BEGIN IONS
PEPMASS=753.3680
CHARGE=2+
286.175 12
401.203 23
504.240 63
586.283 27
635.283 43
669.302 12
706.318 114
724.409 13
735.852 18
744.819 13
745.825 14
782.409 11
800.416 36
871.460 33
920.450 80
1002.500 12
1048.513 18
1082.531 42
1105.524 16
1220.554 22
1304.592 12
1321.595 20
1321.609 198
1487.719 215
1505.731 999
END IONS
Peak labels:
mz,ion
286.175,b3
401.203,b4
504.240,y4
586.283,b6
635.283,y5
706.318,y6
782.409,b7-H2O
800.416,b7
871.460,b8
920.450,y7
1002.500,b9
1048.513,y8
1105.524,y9
1220.554,y10
1304.592,y11-NH3
1321.609,y11
1505.731,prec
Assignment: ALTDGQK(hib)AMEAER
P(correct): 90%
Calculated monoisotopic mass: 1504.7192 Da | Precursor mass error: +1.5 ppm | Bonds covered: 8 of 12 | Precursor neutral mass: 1504.721 Da

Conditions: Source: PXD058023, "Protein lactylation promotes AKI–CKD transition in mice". Sample source (organism): Mus musculus. Sample conditions: material: kidney. Digest: trypsin. The measurements were made on timsTOF Pro. These are deconvoluted peaks, so an ion of higher charge, the precursor included, can appear at its 1+ m/z.